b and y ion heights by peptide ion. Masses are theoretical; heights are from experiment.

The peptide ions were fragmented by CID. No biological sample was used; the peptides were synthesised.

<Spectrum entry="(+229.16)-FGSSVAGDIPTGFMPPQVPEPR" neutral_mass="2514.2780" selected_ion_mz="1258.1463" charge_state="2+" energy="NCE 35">
<mzs>950.48 1452.73 919.50 1565.81 1063.56 1596.79 707.39 1050.54 778.43 1465.75 1737.86 608.32 1808.90 498.27 835.45 822.45 521.29 1197.61 1355.68 1680.84 377.24 434.26 597.34 1160.61 1318.68 1907.97 1918.96 1995.00 1070.03</mzs>
<intensities>10000 5601 5400 4800 3799 2600 1300 1200 1100 1100 1000 800 800 700 600 500 400 400 400 300 200 200 200 200 200 200 200 200 100</intensities>
<assignment>"b8+" "y13+" "y8+" "y14+" "b9+" "b14+" "b5+" "y9+" "b6+" "b13+" "y16+" "b4+" "y17+" "y4+" "b7+" "y7+" "b3+" "y10+" "y12+" "y15+" "b1+" "b2+" "y5+" "b10+" "b12+" "y18+" "b17+" "y19+" "y21++"</assignment>
</Spectrum>

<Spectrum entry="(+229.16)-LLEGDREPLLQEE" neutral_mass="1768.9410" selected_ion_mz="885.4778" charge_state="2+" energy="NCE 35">
<mzs>811.95 747.43 757.43 1013.53 1185.57 1427.70 1365.79 1042.57 585.38 683.40 728.38 1314.62 626.86 456.34 1252.71 343.25 913.53 1493.85 521.79 457.27 570.32 642.40 857.43 1128.55 405.16 518.25 1139.63</mzs>
<intensities>10000 8301 6401 6401 3501 2800 2700 2400 2300 2000 1700 1600 1500 1400 1400 1300 800 600 400 300 300 300 300 300 200 200 100</intensities>
<assignment>"b12++" "b11++" "b5+" "y8+" "y10+" "y12+" "b10+" "b7+" "b3+" "b10++" "y6+" "y11+" "b9++" "b2+" "b9+" "b1+" "b6+" "b11+" "b7++" "b6++" "b8++" "b4+" "y7+" "y9+" "y3+" "y4+" "b8+"</assignment>
</Spectrum>

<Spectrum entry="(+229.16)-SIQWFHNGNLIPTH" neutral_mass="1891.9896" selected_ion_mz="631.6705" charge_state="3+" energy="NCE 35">
<mzs>770.42 713.88 869.47 354.18 657.33 891.49 571.80 818.94 514.78 558.34 600.31 744.42 865.45 501.76 751.41 575.29 580.35 257.12 467.26 788.90 1002.51 1028.55</mzs>
<intensities>10000 7202 2700 2300 1801 800 700 700 600 600 500 500 500 400 400 300 300 200 200 200 200 200</intensities>
<assignment>"b11++" "b10++" "b13++" "y3+" "b9++" "b5+" "b7++" "b12++" "b6++" "b3+" "b8++" "b4+" "y8+" "y9++" "y7+" "y10++" "y5+" "y2+" "y4+" "y13++" "y9+" "b6+"</assignment>
</Spectrum>

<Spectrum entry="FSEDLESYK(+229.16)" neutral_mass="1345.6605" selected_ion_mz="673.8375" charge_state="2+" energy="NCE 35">
<mzs>626.37 755.41 376.28 539.34 721.30 592.26 971.40 808.34 556.79 868.50 479.18 983.52 600.30 235.11 1112.57 364.15 378.21 434.75</mzs>
<intensities>10000 6899 6699 5400 2800 2000 1700 1500 1400 1200 1000 1000 500 300 300 200 200 100</intensities>
<assignment>"y3+" "y4+" "y1+" "y2+" "b6+" "b5+" "b8+" "b7+" "y7++" "y5+" "b4+" "y6+" "y8++" "b2+" "y7+" "b3+" "y4++" "y5++"</assignment>
</Spectrum>

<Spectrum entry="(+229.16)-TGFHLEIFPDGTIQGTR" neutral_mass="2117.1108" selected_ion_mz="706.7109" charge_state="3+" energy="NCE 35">
<mzs>944.48 514.29 457.75 587.83 1091.55 336.69 393.23 472.74 732.40 546.28 574.33 672.37 535.31 636.35 675.38 693.87 847.43 1027.58 1174.65 1204.63 461.25 667.34 785.45 914.49 1333.67 893.47</mzs>
<intensities>10000 9111 8667 6665 2666 2222 1777 1555 1555 1333 1333 1333 1111 667 667 667 667 667 667 667 444 444 444 444 444 222</intensities>
<assignment>"y9+" "b7++" "b6++" "b8++" "y10+" "b4++" "b5++" "y9++" "y7+" "y10++" "y5+" "b4+" "b3+" "b9++" "y6+" "b10++" "y8+" "b7+" "b8+" "y11+" "y4+" "y12++" "b5+" "b6+" "y12+" "b14++"</assignment>
</Spectrum>

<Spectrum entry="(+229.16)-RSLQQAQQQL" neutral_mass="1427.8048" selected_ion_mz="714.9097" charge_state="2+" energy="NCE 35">
<mzs>649.36 585.33 1041.60 521.30 586.39 913.54 1169.66 842.50 843.43 386.27 587.31 1043.55 421.76 457.27 260.16 388.22 473.30 516.28</mzs>
<intensities>10000 3000 1300 1100 900 900 900 800 400 300 300 300 200 200 100 100 100 100</intensities>
<assignment>"b9++" "b8++" "b7+" "b7++" "b3+" "b6+" "b8+" "b5+" "y7+" "b1+" "y5+" "y9+" "b5++" "b6++" "y2+" "y3+" "b2+" "y4+"</assignment>
</Spectrum>

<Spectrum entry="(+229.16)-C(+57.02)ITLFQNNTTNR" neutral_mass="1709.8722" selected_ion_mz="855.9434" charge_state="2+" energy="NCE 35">
<mzs>847.40 1321.69 1208.60 604.33 994.47 390.20 717.42 1107.55 503.28 992.54 1220.63 719.34 864.49 1536.77 605.30 1106.59 491.26 1422.72 554.28 289.16 661.35 360.18 497.74</mzs>
<intensities>10000 4717 4622 4104 4009 3962 3774 2737 2546 2123 1792 1746 1650 1415 1368 1273 755 613 378 236 236 94 94</intensities>
<assignment>"y7+" "y11+" "y10+" "b3+" "y8+" "b1+" "b4+" "y9+" "b2+" "b6+" "b8+" "y6+" "b5+" "b11+" "y5+" "b7+" "y4+" "b10+" "y9++" "y2+" "y11++" "y6++" "y8++"</assignment>
</Spectrum>

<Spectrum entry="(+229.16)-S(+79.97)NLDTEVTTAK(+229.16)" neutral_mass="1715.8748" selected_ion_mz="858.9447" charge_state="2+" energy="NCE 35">
<mzs>840.37 978.57 376.28 739.32 649.41 748.48 1093.59 1320.72 1068.48 548.36 447.31 624.30 877.52 397.17 1206.68 1341.61 969.41 660.86 489.79 547.30 603.84 511.21 1169.53 374.74 1270.58</mzs>
<intensities>10000 7998 7202 4700 4600 2900 2800 2100 1801 1500 1400 1400 1300 1200 1200 1200 1100 800 600 600 600 500 300 200 200</intensities>
<assignment>"b5+" "y7+" "y1+" "b4+" "y4+" "y5+" "y8+" "y10+" "b7+" "y3+" "y2+" "b3+" "y6+" "b1+" "y9+" "b10+" "b6+" "y10++" "y7++" "y8++" "y9++" "b2+" "b8+" "y5++" "b9+"</assignment>
</Spectrum>

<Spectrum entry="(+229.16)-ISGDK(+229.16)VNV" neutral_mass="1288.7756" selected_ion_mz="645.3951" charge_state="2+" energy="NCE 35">
<mzs>586.86 602.33 688.46 947.54 529.83 480.30 343.25 860.50 430.29 487.31 803.48 344.73 402.24 959.59 1058.66</mzs>
<intensities>10000 8301 7202 4299 3000 2500 1899 1100 900 400 400 200 200 200 200</intensities>
<assignment>"b7++" "b4+" "y4+" "y7+" "b6++" "b5++" "b1+" "y6+" "b2+" "b3+" "y5+" "y4++" "y5++" "b5+" "b6+"</assignment>
</Spectrum>

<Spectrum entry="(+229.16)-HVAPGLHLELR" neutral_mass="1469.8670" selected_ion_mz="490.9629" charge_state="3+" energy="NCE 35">
<mzs>467.78 537.33 592.34 530.33 334.20 288.20 667.39 804.49 471.28 367.23 466.30 346.21 417.25 934.55 691.41 269.17 527.82 233.65 837.49 648.88 175.12 390.74 402.75 419.25 780.47 503.30 552.83 1005.58 317.70 1104.65</mzs>
<intensities>10000 10000 7900 6099 5601 5498 3899 3601 3201 2500 2500 2200 2200 1600 1400 1100 900 800 800 700 500 500 500 500 500 300 300 200 100 100</intensities>
<assignment>"y8++" "b3+" "b9++" "y4+" "y5++" "y2+" "y5+" "b6+" "b7++" "b1+" "b2+" "b5++" "y3+" "y8+" "b5+" "b3++" "b8++" "b2++" "y7+" "b10++" "y1+" "y6++" "b6++" "y7++" "y6+" "y9++" "y10++" "y9+" "b4++" "y10+"</assignment>
</Spectrum>

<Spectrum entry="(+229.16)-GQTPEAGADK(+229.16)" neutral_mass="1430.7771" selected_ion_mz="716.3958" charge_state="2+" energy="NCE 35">
<mzs>376.28 1056.52 916.49 516.30 690.40 742.39 415.25 619.36 941.49 1017.54 813.43 491.30 287.19 870.45 562.34 819.44 573.30 458.75 613.35 345.70 1145.60</mzs>
<intensities>10000 10000 8970 5361 4124 3093 2886 2371 1959 1855 1443 1340 1237 619 515 515 309 206 206 103 103</intensities>
<assignment>"y1+" "b9+" "y7+" "b3+" "y5+" "b5+" "b2+" "y4+" "b8+" "y8+" "b6+" "y2+" "b1+" "b7+" "y3+" "y6+" "y9++" "y7++" "b4+" "y5++" "y9+"</assignment>
</Spectrum>

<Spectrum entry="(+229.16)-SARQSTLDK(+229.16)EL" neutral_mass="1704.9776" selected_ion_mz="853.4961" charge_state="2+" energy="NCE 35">
<mzs>1088.59 618.40 787.95 723.43 544.34 487.29 733.43 695.40 973.56 1034.59 1162.65 947.56 759.43 388.24 659.88 672.40 846.51 860.48</mzs>
<intensities>10000 8799 5601 1500 1000 900 700 500 500 400 400 300 200 100 100 100 100 100</intensities>
<assignment>"b8+" "y3+" "b10++" "b9++" "b3+" "b7++" "y4+" "y10++" "b7+" "y7+" "y8+" "y6+" "b5+" "b2+" "y9++" "b4+" "y5+" "b6+"</assignment>
</Spectrum>